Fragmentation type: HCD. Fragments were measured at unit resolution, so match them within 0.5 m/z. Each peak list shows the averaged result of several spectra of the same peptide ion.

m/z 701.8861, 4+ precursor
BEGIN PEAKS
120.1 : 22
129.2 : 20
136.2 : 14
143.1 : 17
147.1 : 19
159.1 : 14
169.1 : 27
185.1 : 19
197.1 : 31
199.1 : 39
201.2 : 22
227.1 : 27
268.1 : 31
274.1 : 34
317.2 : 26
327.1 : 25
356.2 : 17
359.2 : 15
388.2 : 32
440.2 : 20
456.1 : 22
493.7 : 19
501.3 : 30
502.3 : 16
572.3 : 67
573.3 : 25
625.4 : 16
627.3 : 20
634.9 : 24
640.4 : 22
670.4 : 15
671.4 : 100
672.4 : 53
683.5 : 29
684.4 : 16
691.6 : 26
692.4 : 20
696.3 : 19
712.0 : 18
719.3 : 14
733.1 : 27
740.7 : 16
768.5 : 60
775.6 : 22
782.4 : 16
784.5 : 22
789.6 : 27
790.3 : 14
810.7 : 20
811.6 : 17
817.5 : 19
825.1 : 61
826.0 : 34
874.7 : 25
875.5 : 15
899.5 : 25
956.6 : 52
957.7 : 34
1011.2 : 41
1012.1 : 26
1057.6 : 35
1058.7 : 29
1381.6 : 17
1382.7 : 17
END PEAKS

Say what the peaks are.
147.1 (y1), 317.2 (y3), 159.1 (y3^2), 388.2 (y4), 501.3 (y5), 572.3 (y6), 671.4 (y7), 784.5 (y8), 899.5 (y9), 956.6 (y10), 1057.6 (y11), 227.1 (b2), 356.2 (b3), 634.9 (b11^2), 1381.6 (b12), 691.6 (b12^2), 493.7 (b13^3), 789.6 (b14^2), 825.1 (b15^2), 874.7 (b16^2), 1011.2 (b19^2), 199.1 (a2), 817.5 (y17-H2O^2 or y24^3), 573.3 (y6 isotope), 672.4 (y7 isotope), 957.7 (y10 isotope), 1058.7 (y11 isotope), 1382.7 (b12 isotope)

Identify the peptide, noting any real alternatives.
LLEMHANSKEDIPVAVTGDIVALAGLK
Probability correct: 99%

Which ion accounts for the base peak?
m/z 671.4 is due to y7, that is, the last 7 residues (VALAGLK), charge 1+.

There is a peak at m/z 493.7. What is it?
The ion observed at m/z 493.7 is b13^3. It represents the first 13 residues (LLEMHANSKEDIP), charge 3+.